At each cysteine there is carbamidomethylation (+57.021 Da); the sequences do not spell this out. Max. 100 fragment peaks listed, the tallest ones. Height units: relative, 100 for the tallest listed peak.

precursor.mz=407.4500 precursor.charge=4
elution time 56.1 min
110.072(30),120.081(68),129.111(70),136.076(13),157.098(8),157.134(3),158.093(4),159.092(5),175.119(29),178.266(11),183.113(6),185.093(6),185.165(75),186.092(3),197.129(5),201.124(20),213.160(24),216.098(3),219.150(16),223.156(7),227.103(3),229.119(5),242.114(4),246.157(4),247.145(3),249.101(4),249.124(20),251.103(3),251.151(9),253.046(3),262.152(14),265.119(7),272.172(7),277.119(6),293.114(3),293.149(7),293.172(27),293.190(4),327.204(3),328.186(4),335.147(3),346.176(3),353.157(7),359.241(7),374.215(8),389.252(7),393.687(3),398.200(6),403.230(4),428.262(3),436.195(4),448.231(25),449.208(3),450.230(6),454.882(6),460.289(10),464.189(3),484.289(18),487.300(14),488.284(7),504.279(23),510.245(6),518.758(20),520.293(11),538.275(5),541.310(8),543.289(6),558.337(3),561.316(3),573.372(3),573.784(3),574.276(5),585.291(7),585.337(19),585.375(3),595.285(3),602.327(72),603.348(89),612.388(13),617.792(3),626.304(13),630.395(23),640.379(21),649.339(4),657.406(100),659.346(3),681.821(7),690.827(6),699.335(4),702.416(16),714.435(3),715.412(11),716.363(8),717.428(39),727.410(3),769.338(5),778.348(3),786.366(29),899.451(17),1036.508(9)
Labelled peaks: 175.119 = y1 +R | 262.152 = y2 +S | 448.231 = y3 +W | 585.291 = y4 +H | 293.149 = y4^2+ | 699.335 = y5 +N | 786.366 = y6 +S | 393.687 = y6^2+ | 899.451 = y7 +L | 450.230 = y7^2+ | 1036.508 = y8 +H | 518.758 = y8^2+ | 346.176 = y8^3+ | 626.304 = y10^2+ +SQ | 690.827 = y11^2+ +E | 247.145 = b2 +VF | 158.093 = y1-17 | 769.338 = y6-17 | 510.245 = y8-17^2+ | 573.784 = y9-18^2+ | 574.276 = y9-17^2+ | 617.792 = y10-17^2+ | 681.821 = y11-18^2+ | 219.150 = a2 | 335.147 = int SQH-18 | 353.157 = int SQH | 110.072 = imm(H) | 120.081 = imm(F) | 159.092 = imm(W)
Ranked matches: {"VFESQHLSNHWSR": 0.99}
Modified residues: none
Formula: C72H103N23O21
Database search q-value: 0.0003
Protein match: Hypothetical conserved protein (RHE_CH00811, Q2KC14)
Position in protein: 71-83
Stretches of unproven order: V1-F2, S4-Q5
Another precursor seems to contribute: IVVTVER/2 at m/z 408.25, with 213.160 = b2 | 403.230 = y3 | 504.279 = y4 | 603.348 = y5 | 702.416 = y6

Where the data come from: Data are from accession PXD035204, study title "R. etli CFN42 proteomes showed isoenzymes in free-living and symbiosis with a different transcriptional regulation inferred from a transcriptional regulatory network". Organism(s): Rhizobium etli CFN 42. The peptides result from digestion with trypsin. Spectra were acquired by HCD fragmentation; the instrument was LTQ.